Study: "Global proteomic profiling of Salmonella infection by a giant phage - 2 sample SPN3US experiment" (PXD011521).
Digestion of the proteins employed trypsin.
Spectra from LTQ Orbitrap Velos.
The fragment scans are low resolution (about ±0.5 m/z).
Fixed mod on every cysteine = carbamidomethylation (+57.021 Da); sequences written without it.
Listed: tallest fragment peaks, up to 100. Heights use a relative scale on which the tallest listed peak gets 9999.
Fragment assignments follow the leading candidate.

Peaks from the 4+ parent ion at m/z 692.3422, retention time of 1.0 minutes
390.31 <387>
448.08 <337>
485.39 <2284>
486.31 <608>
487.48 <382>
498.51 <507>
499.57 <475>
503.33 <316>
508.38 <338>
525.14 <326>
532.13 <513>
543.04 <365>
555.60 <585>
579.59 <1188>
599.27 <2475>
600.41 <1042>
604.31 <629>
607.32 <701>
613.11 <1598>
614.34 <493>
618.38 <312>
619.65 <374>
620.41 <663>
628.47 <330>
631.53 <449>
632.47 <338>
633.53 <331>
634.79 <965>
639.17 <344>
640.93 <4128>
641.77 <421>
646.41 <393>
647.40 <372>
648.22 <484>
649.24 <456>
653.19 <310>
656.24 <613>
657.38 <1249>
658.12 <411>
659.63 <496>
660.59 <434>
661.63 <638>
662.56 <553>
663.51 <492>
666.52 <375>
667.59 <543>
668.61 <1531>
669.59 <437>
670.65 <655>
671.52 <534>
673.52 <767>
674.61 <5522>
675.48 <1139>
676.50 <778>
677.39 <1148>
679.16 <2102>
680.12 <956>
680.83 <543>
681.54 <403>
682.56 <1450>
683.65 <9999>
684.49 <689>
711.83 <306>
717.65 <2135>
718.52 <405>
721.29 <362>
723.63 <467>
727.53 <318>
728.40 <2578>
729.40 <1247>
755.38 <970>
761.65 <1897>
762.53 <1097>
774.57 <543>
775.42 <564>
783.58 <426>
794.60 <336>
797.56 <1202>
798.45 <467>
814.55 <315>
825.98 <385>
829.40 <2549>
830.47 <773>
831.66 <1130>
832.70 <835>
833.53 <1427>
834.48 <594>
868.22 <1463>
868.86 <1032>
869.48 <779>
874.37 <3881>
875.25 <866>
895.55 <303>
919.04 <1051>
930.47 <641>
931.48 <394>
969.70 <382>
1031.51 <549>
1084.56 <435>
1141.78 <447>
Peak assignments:
485.39 → y4+
599.27 → y5+
728.40 → y6+
829.40 → y7+
930.47 → y8+
1031.51 → y9+
869.48 → b8+
797.56 → b15++
868.86 → b17++
579.59 → b17+++
919.04 → b18++
613.11 → b18+++
831.66 → b24+++
874.37 → b25+++
761.65 → b22+++ or b14++
486.31 → y4+ M+1
600.41 → y5+ M+1
729.40 → y6+ M+1
830.47 → y7+ M+1
931.48 → y8+ M+1
Candidates:
1. AE(+14.02)GHNFKAQPDLAEAAATTTENPLQK: tentative, 55%
2. AEGHNFK(+14.02)AQPDLAEAAATTTENPLQK: speculative, 25%
3. AEGHNFKAQPDLAE(+14.02)AAATTTENPLQK: speculative, 5%
Measured neutral mass: 2765.340 Da